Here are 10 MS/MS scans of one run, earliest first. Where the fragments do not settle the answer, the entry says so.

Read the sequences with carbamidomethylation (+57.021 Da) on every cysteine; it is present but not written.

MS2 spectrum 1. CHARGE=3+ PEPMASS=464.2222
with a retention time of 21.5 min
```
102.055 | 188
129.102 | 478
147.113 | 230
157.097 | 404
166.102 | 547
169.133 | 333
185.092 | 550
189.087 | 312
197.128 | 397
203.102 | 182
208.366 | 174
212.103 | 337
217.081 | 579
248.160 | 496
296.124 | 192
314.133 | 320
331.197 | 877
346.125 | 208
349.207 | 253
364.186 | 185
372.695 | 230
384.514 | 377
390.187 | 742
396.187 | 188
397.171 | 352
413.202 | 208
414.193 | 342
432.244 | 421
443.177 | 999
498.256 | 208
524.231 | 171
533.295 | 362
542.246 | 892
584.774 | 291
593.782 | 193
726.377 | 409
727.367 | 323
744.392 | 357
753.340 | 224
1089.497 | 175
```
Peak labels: -
Possible peptides: unassigned

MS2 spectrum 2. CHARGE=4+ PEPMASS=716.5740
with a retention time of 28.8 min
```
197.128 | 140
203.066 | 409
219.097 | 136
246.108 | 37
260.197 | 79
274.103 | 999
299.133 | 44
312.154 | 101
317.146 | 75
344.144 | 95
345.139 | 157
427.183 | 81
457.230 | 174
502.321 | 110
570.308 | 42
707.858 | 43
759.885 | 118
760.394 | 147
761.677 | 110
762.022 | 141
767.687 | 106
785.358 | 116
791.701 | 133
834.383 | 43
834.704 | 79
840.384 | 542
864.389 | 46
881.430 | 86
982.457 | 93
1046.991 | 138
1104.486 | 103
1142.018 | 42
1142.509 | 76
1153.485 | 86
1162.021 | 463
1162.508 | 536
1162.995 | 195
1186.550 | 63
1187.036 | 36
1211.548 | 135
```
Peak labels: 219.10 -> y2, 759.89 -> y15 2+, 881.43 -> y17 2+, 982.46 -> y19 2+, 1046.99 -> y20 2+, 1104.49 -> y21 2+, 1162.02 -> y22 2+, 1211.55 -> y23 2+, 840.38 -> y24 3+, 203.07 -> b2, 274.10 -> b3, 345.14 -> b4, 834.38 -> b24 3+, 1153.49 -> y22-NH3 2+, 246.11 -> a3, 317.15 -> a4, 197.13 -> int(PV), 312.15 -> int(PVD), 427.18 -> int(PVDD), 760.39 -> y15 2+ isotope
Possible peptides:
* SDAAPVDDESDQDHARPPRPAATTGSAE	90%
Intensity explained: 64% | Source protein: Transcription termination/antitermination protein NusA (nusA, A0A9R0P2C2) | Residues: 321-348

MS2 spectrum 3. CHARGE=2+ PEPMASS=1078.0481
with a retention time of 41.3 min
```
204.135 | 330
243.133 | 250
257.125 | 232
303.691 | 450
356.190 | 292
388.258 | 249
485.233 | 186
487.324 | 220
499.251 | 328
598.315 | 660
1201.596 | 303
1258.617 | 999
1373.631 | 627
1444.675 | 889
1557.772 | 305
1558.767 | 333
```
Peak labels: 204.14 -> y2, 388.26 -> y4, 487.32 -> y5, 1201.60 -> y12, 1258.62 -> y13, 1373.63 -> y14, 1444.68 -> y15, 1557.77 -> y16, 243.13 -> b2, 499.25 -> b5, 598.32 -> b6, 257.13 -> int(AGQ), 356.19 -> int(AGQV), 1558.77 -> y16 isotope
Possible peptides:
* IEAGQVIADGPSTENGEVALGK	90%
Intensity explained: 90% | Source protein: DNA-directed RNA polymerase subunit beta (rpoB, Q9L637) | Residues: 687-708

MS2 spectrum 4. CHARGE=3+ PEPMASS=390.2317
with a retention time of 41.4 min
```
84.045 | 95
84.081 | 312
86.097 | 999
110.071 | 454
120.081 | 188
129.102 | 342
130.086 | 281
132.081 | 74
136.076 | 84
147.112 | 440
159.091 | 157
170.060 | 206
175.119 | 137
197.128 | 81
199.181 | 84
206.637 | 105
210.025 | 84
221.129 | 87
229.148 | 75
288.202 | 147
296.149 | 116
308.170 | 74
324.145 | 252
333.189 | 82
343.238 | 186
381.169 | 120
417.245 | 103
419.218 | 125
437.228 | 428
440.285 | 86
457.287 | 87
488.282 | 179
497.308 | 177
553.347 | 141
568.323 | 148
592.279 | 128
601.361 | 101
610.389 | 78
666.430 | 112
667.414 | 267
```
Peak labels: 175.12 -> y1, 288.20 -> y2, 417.25 -> y3, 488.28 -> y4, 601.36 -> y5, 568.32 -> b5, 120.08 -> b2-NH3 2+, 84.05 -> immonium E-H2O, 86.10 -> immonium L/I
Possible peptides:
* VRSPQLAELR	90%
Intensity explained: 28% | Source protein: Multidrug ABC transporter ATPase (RAM_47505, A0A9R0UFF7) | Residues: 225-234

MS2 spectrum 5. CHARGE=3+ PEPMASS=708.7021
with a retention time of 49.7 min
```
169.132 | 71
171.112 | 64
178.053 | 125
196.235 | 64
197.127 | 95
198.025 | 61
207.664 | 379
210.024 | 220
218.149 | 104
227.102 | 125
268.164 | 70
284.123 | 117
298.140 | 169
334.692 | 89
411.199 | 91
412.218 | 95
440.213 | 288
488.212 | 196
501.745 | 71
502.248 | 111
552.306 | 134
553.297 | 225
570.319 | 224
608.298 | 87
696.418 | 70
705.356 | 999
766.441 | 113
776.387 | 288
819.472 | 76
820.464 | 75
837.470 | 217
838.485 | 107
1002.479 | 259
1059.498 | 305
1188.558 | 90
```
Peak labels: 218.15 -> y2, 608.30 -> y6, 705.36 -> y7, 776.39 -> y8, 1002.48 -> y10, 501.75 -> y10 2+, 1059.50 -> y11, 1188.56 -> y12, 570.32 -> b6, 766.44 -> b8, 837.47 -> b9, 440.21 -> b5-NH3, 552.31 -> b6-H2O, 553.30 -> b6-NH3, 819.47 -> b9-H2O, 169.13 -> int(PV-CO), 171.11 -> int(GL), 197.13 -> int(PV), 227.10 -> int(PE), 268.16 -> int(PVA), 284.12 -> int(EGP), 298.14 -> int(PEA), 488.21 -> int(PGFAD)
Possible peptides:
* QGTGLLPVAVEGPEAPGFADAK	90%
Intensity explained: 75% | Source protein: Glucose-6-phosphate isomerase (RAM_14265, A0A9R0NVF2) | Residues: 287-308

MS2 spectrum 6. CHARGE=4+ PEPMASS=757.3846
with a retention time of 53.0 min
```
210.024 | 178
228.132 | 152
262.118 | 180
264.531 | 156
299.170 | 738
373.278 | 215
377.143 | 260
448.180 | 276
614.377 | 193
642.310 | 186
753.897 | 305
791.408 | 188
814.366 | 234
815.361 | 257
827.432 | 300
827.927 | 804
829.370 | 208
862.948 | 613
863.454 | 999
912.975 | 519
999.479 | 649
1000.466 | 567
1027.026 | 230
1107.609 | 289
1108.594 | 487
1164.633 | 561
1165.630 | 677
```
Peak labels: -
Possible peptides: unknown

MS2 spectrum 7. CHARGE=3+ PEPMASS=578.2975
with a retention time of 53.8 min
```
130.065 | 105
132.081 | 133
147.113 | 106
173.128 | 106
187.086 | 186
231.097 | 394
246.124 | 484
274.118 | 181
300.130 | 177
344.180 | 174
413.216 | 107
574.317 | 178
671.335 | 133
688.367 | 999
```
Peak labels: 147.11 -> y1, 574.32 -> y5, 688.37 -> y6, 274.12 -> b2, 671.34 -> y6-NH3, 246.12 -> a2, 231.10 -> int(TE), 300.13 -> int(NGQ), 344.18 -> int(TEL), 413.22 -> int(NGQL)
Possible peptides:
* SWTELLDTVNGQLEK	90%
Intensity explained: 85% | Source protein: Transaldolase (tal, A0A9R0NVB3) | Residues: 353-367

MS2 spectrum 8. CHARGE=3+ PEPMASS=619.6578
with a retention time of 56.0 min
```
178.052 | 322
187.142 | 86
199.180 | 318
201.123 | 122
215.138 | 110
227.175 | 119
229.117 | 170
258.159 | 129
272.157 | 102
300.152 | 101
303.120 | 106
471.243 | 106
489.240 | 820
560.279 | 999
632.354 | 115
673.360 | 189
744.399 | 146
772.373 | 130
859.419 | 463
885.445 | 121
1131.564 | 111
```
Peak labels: 489.24 -> y4, 560.28 -> y5, 673.36 -> y6, 744.40 -> y7, 859.42 -> y8, 229.12 -> b2, 471.24 -> b4, 772.37 -> b7, 885.45 -> b8, 201.12 -> a2, 187.14 -> int(IT-CO), 199.18 -> int(LL-CO), 215.14 -> int(IT), 227.18 -> int(LL), 300.15 -> int(LDA)
Possible peptides:
* VEEITAELLDALAGQER	99%
Intensity explained: 82% | Source protein: Cytochrome P450 (RAM_11270, A0A9R0NU84) | Residues: 123-139

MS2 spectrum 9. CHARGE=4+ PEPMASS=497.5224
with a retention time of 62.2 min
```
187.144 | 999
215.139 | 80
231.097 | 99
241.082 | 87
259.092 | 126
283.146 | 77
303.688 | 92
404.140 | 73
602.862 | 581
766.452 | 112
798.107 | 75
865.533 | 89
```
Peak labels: 187.14 -> y3 2+, 766.45 -> y6, 865.53 -> y7, 602.86 -> y10 2+, 215.14 -> b2, 231.10 -> int(EE-CO), 241.08 -> int(EE-H2O), 259.09 -> int(EE)
Possible peptides:
* TLEEYFPNKVHQQLIK	90%
Intensity explained: 87% | Source protein: Small ribosomal subunit protein uS9 (rpsI, A0A9R0U647) | Residues: 91-106

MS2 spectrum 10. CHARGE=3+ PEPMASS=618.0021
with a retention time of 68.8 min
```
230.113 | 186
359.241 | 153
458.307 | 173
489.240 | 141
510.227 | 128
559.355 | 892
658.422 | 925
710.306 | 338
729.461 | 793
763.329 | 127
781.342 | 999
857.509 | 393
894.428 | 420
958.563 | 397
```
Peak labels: 359.24 -> y3, 458.31 -> y4, 559.36 -> y5, 658.42 -> y6, 729.46 -> y7, 857.51 -> y8, 958.56 -> y9, 510.23 -> b5, 710.31 -> b7, 781.34 -> b8, 894.43 -> b9, 763.33 -> b8-H2O, 489.24 -> b10-H2O 2+, 230.11 -> int(TQ)
Possible peptides:
* ETHAAEAAITQAVTVLAR	99%
Intensity explained: 100% | Source protein: Lipase (RAM_01600, A0A9R0NQM0) | Residues: 299-316

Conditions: Sampled organism(s): Amycolatopsis mediterranei S699. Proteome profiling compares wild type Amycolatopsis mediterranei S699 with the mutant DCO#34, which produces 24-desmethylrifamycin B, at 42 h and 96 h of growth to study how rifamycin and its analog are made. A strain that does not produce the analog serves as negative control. Experimental condition: material: cells. The enzyme used for digestion was trypsin. Spectra were acquired on Q Exactive.